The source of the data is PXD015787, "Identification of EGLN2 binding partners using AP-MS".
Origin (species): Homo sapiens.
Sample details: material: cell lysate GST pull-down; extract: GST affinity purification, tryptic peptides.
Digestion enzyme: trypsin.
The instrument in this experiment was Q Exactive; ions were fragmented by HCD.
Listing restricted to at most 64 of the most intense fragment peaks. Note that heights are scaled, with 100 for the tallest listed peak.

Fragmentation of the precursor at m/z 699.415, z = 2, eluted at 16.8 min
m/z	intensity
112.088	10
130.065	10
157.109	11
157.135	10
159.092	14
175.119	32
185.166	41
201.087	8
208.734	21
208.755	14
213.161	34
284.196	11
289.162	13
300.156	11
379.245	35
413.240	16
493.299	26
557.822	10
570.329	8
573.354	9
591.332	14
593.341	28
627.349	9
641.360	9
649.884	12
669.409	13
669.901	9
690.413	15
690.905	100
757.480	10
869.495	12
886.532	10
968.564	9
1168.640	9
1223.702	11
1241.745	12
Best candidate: VLAEVEALKRGGR, 0.99
Modified residues: none
Monoisotopic mass: 1396.8150 Da
Intensity explained: 81%
Source protein: Prolyl hydroxylase EGLN2 (EGLN2, Q96KS0)
Protein's organism: Homo sapiens
Explained peaks: 112.088 imm(R-NH3), 157.109 y_1-H2O, 175.119 y_1, 185.166 a_2, 201.087 internal-AE, 213.161 b_2, 284.196 b_3, 289.162 y_3, 300.156 internal-AEV, 379.245 y_7^2+, 413.240 b_4, 493.299 y_9^2+, 557.822 y_10^2+, 573.354 y_5, 593.341 y_11^2+, 641.360 b_6, 649.884 y_12^2+, 669.409 y_6-NH3, 690.413 precursor-H2O^2+, 690.905 precursor-NH3^2+, 757.480 y_7, 869.495 y_8-NH3, 886.532 y_8, 968.564 y_9-NH3, 1168.640 y_11-NH3, 1223.702 b_12